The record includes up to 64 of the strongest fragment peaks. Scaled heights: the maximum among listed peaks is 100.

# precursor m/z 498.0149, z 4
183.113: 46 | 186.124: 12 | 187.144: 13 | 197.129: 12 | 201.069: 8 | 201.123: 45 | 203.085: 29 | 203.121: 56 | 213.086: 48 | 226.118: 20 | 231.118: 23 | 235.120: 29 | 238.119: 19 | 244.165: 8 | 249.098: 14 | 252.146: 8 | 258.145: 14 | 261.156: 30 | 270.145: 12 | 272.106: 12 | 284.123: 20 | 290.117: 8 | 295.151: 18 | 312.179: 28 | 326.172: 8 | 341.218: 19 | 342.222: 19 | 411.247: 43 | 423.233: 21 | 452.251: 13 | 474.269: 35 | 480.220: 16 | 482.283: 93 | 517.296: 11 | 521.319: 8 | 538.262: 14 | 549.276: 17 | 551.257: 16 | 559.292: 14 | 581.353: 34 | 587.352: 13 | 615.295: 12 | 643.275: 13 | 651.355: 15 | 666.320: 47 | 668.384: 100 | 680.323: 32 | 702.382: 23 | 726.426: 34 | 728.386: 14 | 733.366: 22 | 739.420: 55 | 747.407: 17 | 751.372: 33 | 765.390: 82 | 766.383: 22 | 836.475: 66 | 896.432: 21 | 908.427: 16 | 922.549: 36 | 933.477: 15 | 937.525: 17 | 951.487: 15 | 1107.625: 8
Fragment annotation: [(312.179, "y2 +HR"), (411.247, "y3 +V"), (482.283, "y4 +A"), (581.353, "y5 +V"), (668.384, "y6 +S"), (739.420, "y7 +A"), (836.475, "y8 +P"), (937.525, "y9 +T"), (1107.625, "y11 +AV"), (203.085, "b2 +MA"), (290.117, "b3 +S"), (295.151, "y2-NH3"), (651.355, "y6-NH3"), (272.106, "b3-H2O"), (258.145, "int(ASV)"), (270.145, "int(TPA)")]
Hits:
#1 MASLSSPHAAVTPASVAVHR [0.99]
PTMs: none; Calculated monoisotopic mass: 1988.0262 Da; Mass error: +2.2 ppm; Backbone bonds with an ion: 11 of 19; Protein: Uncharacterized protein (LMXM_33_1360, E9B4W0); Species: Leishmania mexicana

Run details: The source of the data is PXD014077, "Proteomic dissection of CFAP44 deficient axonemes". Species sampled: Leishmania mexicana MHOM/GT/2001/U1103. Conditions of this sample: strain: MHOM/GT/2001/U1103 Cas9 T7; material: flagellar skeletons (axonemes) of promastigotes; genotype: parental (Cas9 T7); extract: detergent- and salt-insoluble flagellar skeleton fraction. The digest was prepared with trypsin. MS instrument: Q Exactive | fragmentation: HCD.